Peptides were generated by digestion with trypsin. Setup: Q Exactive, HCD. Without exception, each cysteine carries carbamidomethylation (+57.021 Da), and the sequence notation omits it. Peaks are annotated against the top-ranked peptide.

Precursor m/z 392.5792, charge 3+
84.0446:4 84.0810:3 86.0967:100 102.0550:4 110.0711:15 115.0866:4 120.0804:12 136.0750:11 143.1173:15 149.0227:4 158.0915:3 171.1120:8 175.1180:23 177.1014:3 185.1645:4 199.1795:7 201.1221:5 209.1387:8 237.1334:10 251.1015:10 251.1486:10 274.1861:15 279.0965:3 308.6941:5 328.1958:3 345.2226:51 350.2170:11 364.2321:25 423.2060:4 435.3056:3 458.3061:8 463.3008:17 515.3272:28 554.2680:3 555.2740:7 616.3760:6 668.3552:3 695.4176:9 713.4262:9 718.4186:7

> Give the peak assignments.
175.1180 -> y1+, 274.1861 -> y2+, 345.2226 -> y3+, 458.3061 -> y4+, 515.3272 -> y5+, 616.3760 -> y6+, 308.6941 -> y6++, 713.4262 -> y7+, 364.2321 -> b3+, 463.3008 -> b4+, 718.4186 -> b7+, 158.0915 -> y1-NH3+, 328.1958 -> y3-NH3+, 695.4176 -> y7-H2O+, 199.1795 -> a2+, 435.3056 -> a4+, 143.1173 -> int GL-CO, 171.1120 -> int GL, 209.1387 -> int HV-CO, 237.1334 -> int HV, 251.1486 -> int LH, 350.2170 -> int LHV, 86.0967 -> immonium L/I, 110.0711 -> immonium H

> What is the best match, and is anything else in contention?
ILHVPTGLAVR [98%]